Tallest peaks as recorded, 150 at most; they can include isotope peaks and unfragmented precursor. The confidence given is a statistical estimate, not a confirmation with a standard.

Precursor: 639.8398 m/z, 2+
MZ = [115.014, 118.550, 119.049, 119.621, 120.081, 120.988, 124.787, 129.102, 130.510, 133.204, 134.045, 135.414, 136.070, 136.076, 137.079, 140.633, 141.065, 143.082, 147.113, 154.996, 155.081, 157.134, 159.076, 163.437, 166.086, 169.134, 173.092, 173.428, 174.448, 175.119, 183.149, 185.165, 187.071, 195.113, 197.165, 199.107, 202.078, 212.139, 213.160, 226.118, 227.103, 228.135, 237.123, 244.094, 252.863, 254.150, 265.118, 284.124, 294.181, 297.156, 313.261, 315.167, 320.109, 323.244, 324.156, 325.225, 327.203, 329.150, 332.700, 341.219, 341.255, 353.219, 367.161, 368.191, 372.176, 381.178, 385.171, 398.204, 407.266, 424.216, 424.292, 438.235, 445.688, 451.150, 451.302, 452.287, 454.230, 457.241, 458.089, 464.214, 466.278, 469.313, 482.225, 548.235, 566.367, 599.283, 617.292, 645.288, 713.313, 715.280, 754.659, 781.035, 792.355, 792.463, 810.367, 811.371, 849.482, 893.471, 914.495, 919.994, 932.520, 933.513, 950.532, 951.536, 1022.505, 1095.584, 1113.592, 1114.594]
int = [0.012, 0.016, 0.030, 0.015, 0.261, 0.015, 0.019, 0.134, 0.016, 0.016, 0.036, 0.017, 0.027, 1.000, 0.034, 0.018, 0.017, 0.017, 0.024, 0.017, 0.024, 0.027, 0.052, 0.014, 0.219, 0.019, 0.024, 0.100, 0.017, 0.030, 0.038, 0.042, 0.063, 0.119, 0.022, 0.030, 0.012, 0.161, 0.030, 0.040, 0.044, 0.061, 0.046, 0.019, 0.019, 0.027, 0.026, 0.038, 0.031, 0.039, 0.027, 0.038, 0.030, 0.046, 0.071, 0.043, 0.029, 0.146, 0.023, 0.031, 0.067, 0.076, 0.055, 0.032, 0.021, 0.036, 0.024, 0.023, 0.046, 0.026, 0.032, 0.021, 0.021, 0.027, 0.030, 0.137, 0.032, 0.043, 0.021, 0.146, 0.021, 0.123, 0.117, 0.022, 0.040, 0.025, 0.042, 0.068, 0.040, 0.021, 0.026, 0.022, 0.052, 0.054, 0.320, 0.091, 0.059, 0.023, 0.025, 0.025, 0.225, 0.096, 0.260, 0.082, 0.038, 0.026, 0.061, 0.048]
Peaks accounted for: y1 +F at 166.086 | y2 +Y at 329.150 | y6 at 713.313 | y7 +P at 810.367 | b3 +KLV at 341.255 | b4 +Q at 469.313 | b5 +P at 566.367 | b7 +PE at 792.463 | b8 +G at 849.482 | b9 +T at 950.532 | b10 +Y at 1113.592 | y7-H2O at 792.355 | b3-H2O at 323.244 | b4-H2O at 451.302 | b4-NH3 at 452.287 | b9-H2O at 932.520 | b10-H2O at 1095.584 | a3 at 313.261 | int GT-H2O at 141.065 | int GT at 159.076 | int LV-CO at 185.165 | int EG at 187.071 | int PP at 195.113 | int PE-CO at 199.107 | int LV at 213.160 | int QP at 226.118 | int PE at 227.103 | int VQ at 228.135 | int TY-CO at 237.123 | int TY at 265.118 | int PEG at 284.124 | int PPE at 324.156 | int LVQ at 341.219 | int PPEG at 381.178 | int PEGT at 385.171 | int PPEGT at 482.225 | int PEGTY at 548.235 | int PPEGTY at 645.288 | imm. F at 120.081 | imm. Y at 136.076 | imm. Y isotope at 137.079 | y7 isotope at 811.371 | b9 isotope at 951.536 | b10 isotope at 1114.594
Best match: KLVQPPEGTYF
Probability correct: 99%
Modified residues: none
Calculated mass: 1277.6656 Da
Bonds covered: 7 of 10
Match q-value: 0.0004
Protein: UBC core domain-containing protein (BVRB_013610, A0A0J8B1V3)
Protein positions: 136-146
Precursor neutral mass: 1277.665 Da
Stretches of unproven order: K1-V3, P6-E7

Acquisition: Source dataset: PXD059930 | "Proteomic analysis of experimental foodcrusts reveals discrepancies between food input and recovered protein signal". Salmon, beef fat and beetroot were mixed in 20% steps (21 mixtures), cooked repeatedly in ceramic vessels and the charred foodcrust was sampled after the 1st, 5th and 9th cooking and after 52 days of burial. Proteomics tested how well the recovered proteins reflect the food input. This deposit holds a few food reference runs and a foodcrust run. Protease: trypsin. Measured on Orbitrap Fusion (HCD).